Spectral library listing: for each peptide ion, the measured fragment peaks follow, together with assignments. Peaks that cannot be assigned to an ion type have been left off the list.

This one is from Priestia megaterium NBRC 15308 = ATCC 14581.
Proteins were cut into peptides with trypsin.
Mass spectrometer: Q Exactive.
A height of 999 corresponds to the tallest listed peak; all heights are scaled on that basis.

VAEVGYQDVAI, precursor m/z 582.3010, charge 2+
84.045 : 72 "E-H2O immonium"
86.097 : 999 "L/I immonium"
102.055 : 32 "E immonium"
132.102 : 836 "y1"
136.076 : 185 "Y immonium"
143.118 : 265 "a2"
171.113 : 281 "b2"
185.128 : 54 "y2-H2O"
187.108 : 86 "internal-DV-CO"
193.097 : 53 "internal-GY-CO"
201.087 : 65 "internal-AE"
203.139 : 388 "y2"
215.103 : 32 "internal-DV"
216.098 : 34 "internal-QD-CO"
221.092 : 49 "internal-GY"
244.092 : 88 "internal-QD"
292.128 : 33 "internal-YQ"
300.156 : 174 "b3"
343.161 : 31 "internal-QDV"
399.222 : 42 "b4"
Match confidence: 99%

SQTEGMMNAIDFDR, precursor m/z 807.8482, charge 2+
120.081 : 100 "F immonium"
158.092 : 189 "y1-NH3"
175.119 : 999 "y1"
199.071 : 188 "b2-NH3"
216.098 : 703 "b2"
273.120 : 74 "y2-NH3"
288.118 : 213 "internal-TEG"
290.147 : 118 "y2"
299.135 : 187 "b3-H2O"
300.119 : 72 "b3-NH3"
317.147 : 75 "b3"
437.214 : 739 "y3"
552.240 : 357 "y4"
665.323 : 86 "y5"
736.363 : 153 "y6"
850.404 : 341 "y7"
981.444 : 411 "y8"
1169.505 : 467 "y10"
1298.560 : 117 "y11"
Match confidence: 99%